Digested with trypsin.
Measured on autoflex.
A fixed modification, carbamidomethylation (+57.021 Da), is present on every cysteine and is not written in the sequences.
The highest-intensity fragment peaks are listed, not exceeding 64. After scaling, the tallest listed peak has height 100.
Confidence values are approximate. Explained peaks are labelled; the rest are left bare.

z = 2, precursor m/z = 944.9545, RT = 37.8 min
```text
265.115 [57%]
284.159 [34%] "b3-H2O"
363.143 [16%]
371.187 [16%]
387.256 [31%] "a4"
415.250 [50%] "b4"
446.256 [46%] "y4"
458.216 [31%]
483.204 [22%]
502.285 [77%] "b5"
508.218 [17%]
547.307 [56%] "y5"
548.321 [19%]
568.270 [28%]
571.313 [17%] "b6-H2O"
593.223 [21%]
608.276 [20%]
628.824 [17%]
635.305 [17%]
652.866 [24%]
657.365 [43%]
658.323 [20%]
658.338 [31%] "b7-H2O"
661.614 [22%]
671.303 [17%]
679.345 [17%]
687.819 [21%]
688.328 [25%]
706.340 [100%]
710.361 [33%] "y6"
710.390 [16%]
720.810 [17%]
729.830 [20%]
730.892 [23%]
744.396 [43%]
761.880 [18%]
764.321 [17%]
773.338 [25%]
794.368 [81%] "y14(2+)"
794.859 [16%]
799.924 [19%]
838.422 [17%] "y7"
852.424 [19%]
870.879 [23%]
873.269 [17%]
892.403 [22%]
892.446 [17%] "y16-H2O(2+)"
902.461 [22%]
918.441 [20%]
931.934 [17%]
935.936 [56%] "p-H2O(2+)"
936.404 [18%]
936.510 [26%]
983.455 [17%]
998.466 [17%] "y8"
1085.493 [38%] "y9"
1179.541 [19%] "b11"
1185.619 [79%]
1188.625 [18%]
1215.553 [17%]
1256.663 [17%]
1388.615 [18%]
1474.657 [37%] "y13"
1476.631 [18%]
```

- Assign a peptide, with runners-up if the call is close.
  STLISSSQSCQYTLDAK - firm

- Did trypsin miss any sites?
  No missed sites.

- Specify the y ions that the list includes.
  y4, y5, y6, y7, y8, y9, y13 and y14.